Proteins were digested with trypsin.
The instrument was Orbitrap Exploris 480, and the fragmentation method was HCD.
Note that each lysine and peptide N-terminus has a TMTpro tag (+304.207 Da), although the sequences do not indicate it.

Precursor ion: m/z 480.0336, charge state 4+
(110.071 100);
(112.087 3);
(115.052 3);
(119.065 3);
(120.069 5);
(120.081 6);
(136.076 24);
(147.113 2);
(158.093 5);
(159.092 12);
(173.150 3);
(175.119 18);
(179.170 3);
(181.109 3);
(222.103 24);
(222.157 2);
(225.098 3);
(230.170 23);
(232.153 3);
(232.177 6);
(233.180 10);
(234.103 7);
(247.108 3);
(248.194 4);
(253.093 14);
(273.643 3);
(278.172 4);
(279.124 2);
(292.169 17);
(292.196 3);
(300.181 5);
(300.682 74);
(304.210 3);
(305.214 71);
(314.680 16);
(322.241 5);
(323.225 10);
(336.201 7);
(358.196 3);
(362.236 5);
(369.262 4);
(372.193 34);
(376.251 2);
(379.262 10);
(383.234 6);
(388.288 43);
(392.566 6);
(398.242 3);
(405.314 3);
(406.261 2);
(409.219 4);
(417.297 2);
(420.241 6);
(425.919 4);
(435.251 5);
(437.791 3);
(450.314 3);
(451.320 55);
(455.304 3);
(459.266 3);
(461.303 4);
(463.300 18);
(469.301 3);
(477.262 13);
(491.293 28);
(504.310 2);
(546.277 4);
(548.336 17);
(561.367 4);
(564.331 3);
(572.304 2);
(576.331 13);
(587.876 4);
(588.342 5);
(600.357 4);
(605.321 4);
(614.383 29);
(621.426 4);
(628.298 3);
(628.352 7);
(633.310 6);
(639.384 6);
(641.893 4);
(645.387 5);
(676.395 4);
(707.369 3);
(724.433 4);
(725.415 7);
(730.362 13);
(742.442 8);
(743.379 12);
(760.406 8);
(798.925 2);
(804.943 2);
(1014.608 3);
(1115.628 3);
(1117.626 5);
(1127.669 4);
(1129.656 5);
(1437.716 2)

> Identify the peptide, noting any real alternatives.
WHDKQYK
Match probability: 99%
Also possible: none in contention

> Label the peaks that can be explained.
{"110.071": "Imm-H", "136.076": "Imm-Y", "159.092": "Imm-W", "305.214": "tag ion", "314.680": "b2²⁺", "372.193": "b3²⁺", "392.566": "b4³⁺", "435.251": "b5³⁺", "451.320": "y1", "463.300": "a1", "491.293": "b1", "587.876": "y4²⁺", "588.342": "b4²⁺", "600.357": "a2", "614.383": "y2", "628.352": "b2", "645.387": "y5²⁺", "676.395": "int(DKQ)", "724.433": "y3-H2O", "725.415": "y3-NH3", "742.442": "y3", "743.379": "b3"}

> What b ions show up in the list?
b1, b2, b3, b4 and b5.

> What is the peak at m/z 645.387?
The peak at m/z 645.387 is y5²⁺: the last 5 residues (DKQYK), charge 2+.